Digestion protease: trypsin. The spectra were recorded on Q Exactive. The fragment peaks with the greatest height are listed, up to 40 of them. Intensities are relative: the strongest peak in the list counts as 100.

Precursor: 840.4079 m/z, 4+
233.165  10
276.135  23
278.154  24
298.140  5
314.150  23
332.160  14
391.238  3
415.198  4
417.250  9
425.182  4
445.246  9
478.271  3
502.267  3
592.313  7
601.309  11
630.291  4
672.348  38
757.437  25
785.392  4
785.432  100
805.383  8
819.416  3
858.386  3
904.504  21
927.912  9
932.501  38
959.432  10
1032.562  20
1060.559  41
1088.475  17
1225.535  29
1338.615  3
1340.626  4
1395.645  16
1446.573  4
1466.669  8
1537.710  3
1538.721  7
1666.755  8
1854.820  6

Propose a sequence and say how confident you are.
1) FRAPEALFQPSFLGMEAAGIHETCYNSIMK [almost certain, 99%]

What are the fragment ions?
m/z 278.154: y_2
m/z 391.238: y_3
m/z 478.271: y_4
m/z 592.313: y_5
m/z 858.386: y_7
m/z 959.432: y_8
m/z 1088.475: y_9
m/z 1225.535: y_10
m/z 1338.615: y_11
m/z 1395.645: y_12
m/z 1466.669: y_13
m/z 1537.710: y_14
m/z 1666.755: y_15
m/z 1854.820: y_17
m/z 927.912: y_17^2+
m/z 601.309: b_5
m/z 672.348: b_6
m/z 785.432: b_7
m/z 932.501: b_8
m/z 1060.559: b_9
m/z 757.437: a_7
m/z 904.504: a_8
m/z 1032.562: a_9
m/z 276.135: int FQ
m/z 298.140: int APE
m/z 314.150: int PSF-18
m/z 332.160: int PSF
m/z 445.246: int PSFL
m/z 502.267: int PSFLG

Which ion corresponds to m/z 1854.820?
Assignment for m/z 1854.820: y_17, i.e. the last 17 residues (GMEAAGIHETCYNSIMK), charge 1+.